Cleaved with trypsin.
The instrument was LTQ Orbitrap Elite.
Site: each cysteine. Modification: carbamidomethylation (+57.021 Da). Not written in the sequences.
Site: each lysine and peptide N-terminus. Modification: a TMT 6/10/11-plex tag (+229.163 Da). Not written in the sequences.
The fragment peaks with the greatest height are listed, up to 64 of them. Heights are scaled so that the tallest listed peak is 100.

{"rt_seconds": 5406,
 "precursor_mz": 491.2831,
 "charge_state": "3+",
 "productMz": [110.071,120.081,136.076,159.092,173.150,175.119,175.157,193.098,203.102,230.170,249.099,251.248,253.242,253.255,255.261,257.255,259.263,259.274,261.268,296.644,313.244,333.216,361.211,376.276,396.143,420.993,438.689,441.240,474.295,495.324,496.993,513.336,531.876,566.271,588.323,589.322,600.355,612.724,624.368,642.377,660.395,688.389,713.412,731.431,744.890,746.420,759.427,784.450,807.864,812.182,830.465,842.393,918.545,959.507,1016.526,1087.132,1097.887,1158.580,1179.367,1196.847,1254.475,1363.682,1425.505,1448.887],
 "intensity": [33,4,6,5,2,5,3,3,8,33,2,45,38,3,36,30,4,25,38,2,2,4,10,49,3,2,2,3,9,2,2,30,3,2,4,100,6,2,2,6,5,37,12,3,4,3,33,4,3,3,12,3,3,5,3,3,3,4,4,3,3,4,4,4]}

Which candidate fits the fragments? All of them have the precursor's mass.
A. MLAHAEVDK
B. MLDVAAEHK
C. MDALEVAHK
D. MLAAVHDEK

The answer is B, MLDVAAEHK. The counts of b and y ions that match are 3 for A, 12 for B, 4 for C and 3 for D.

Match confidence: near certain
Peaks accounted for: 589.322 b3, 376.276 y1, 688.389 b4, 759.427 b5, 110.071 H immonium, 230.170 tag ion, 513.336 y2, 830.465 b6, 713.412 y4, 361.211 b1, 474.295 b2, 642.377 y3, 660.395 a4, 959.507 b7, 333.216 a1, 784.450 y5, 731.431 a5, 624.368 y3-18, 495.324 y2-18